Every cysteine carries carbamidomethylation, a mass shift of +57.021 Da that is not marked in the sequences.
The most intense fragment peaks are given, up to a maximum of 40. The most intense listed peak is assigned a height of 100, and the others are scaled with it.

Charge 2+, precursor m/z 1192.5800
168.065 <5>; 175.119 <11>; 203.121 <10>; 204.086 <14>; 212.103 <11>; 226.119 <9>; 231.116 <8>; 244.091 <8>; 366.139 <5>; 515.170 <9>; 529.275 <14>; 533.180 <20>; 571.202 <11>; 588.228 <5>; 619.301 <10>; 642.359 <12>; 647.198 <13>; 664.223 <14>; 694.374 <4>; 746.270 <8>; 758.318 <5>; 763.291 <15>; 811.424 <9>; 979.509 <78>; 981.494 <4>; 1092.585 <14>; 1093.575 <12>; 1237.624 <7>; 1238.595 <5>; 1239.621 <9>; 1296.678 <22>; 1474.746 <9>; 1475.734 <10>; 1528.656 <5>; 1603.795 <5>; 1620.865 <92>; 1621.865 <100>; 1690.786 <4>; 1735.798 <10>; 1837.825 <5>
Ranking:
1. DSSNEMVPNLGFIPTSSFVVDK picked at isotope +1	leaning
2. DSSNEMVPN[+0.9840]LGFIPTSSFVVDK	doubtful
Measured neutral mass: 2383.145 Da (M+1 peak)
Peak identities for the first candidate:
168.065 <5> [?]; 175.119 <11> [?]; 203.121 <10> [int MV-CO]; 204.086 <14> [?]; 212.103 <11> [int PN]; 226.119 <9> [?]; 231.116 <8> [int MV]; 244.091 <8> [int NE]; 366.139 <5> [?]; 515.170 <9> [b_5-H2O]; 529.275 <14> [int PNLGF]; 533.180 <20> [b_5]; 571.202 <11> [?]; 588.228 <5> [?]; 619.301 <10> [?]; 642.359 <12> [int PNLGFI]; 647.198 <13> [b_6-NH3]; 664.223 <14> [b_6]; 694.374 <4> [y_6]; 746.270 <8> [b_7-NH3]; 758.318 <5> [?]; 763.291 <15> [b_7]; 811.424 <9> [?]; 979.509 <78> [y_9]; 981.494 <4> [y_18-H2O 2+]; 1092.585 <14> [y_10]; 1093.575 <12> [?]; 1237.624 <7> [?]; 1238.595 <5> [?]; 1239.621 <9> [?]; 1296.678 <22> [y_12]; 1474.746 <9> [?]; 1475.734 <10> [?]; 1528.656 <5> [?]; 1603.795 <5> [?]; 1620.865 <92> [y_15]; 1621.865 <100> [y_15 13C]; 1690.786 <4> [?]; 1735.798 <10> [?]; 1837.825 <5> [?]

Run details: Biological source: Homo sapiens. Enzyme: trypsin. Spectra were acquired by HCD fragmentation.